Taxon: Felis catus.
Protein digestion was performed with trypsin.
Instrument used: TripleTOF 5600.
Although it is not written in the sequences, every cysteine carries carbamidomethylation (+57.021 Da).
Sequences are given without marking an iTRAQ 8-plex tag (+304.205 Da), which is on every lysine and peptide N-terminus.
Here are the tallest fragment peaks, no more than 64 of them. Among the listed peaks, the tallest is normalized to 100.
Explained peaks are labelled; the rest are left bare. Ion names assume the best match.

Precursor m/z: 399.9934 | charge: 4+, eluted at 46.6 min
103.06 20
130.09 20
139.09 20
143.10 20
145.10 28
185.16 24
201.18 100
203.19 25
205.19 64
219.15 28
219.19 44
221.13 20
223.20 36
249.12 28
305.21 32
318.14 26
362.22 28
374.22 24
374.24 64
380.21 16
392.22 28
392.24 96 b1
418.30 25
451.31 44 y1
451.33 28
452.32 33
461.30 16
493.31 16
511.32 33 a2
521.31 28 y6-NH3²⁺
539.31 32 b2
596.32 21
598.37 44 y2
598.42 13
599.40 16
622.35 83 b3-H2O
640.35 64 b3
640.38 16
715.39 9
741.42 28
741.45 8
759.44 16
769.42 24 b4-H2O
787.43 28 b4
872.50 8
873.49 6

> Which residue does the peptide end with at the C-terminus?
Lysine, i.e. K.

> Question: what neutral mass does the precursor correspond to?
1595.944 Da, from (m/z − 1.00728) × 4.

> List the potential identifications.
SFTFIVFK 99%

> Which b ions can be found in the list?
b1, b2, b3 and b4.

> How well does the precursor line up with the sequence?
Taking 399.9957 as the calculated m/z, the error equals -5.7 ppm.

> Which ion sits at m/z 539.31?
Identity of m/z 539.31: b2 - the first 2 residues (SF), charge 1+.